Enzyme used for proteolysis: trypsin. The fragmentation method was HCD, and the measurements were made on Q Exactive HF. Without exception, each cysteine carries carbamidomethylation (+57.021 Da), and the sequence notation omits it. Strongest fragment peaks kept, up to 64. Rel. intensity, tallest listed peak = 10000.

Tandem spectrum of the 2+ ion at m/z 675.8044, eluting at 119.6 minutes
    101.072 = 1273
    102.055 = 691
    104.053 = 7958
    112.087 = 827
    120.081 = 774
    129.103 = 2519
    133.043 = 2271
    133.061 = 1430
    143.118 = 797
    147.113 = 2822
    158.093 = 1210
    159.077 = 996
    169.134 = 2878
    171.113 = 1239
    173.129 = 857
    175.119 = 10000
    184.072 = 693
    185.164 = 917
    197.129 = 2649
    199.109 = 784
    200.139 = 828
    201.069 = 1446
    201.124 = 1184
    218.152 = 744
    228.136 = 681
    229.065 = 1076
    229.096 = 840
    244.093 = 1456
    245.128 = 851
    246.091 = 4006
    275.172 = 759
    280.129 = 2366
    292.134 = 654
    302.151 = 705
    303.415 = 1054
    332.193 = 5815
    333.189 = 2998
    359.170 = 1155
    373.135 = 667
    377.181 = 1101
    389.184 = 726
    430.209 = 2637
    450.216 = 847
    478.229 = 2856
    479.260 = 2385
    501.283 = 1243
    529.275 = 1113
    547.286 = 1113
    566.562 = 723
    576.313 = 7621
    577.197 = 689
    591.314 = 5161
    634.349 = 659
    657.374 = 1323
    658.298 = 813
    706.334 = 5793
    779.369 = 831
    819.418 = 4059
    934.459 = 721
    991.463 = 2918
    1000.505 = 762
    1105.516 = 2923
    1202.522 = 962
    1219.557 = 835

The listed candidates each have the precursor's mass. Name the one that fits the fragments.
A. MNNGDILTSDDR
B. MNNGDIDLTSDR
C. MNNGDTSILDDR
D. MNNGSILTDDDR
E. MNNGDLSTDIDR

B, sequence MNNGDIDLTSDR. In terms of matched b and y ions, the counts are 8 for A, 11 for B, 7 for C, 6 for D and 8 for E.

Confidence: 0.99
Identified fragments:
ion	m/z
y(1)	175.119
y(3)	377.181
y(4)	478.229
y(5)	591.314
y(6)	706.334
y(7)	819.418
y(8)	934.459
y(9)	991.463
y(10)	1105.516
y(11)	1219.557
b(2)	246.091
y(1)-NH3	158.093
y(3)-H2O	359.170
y(11)-NH3	1202.522
b(2)-NH3	229.065
imm M	104.053
imm R-NH3	112.087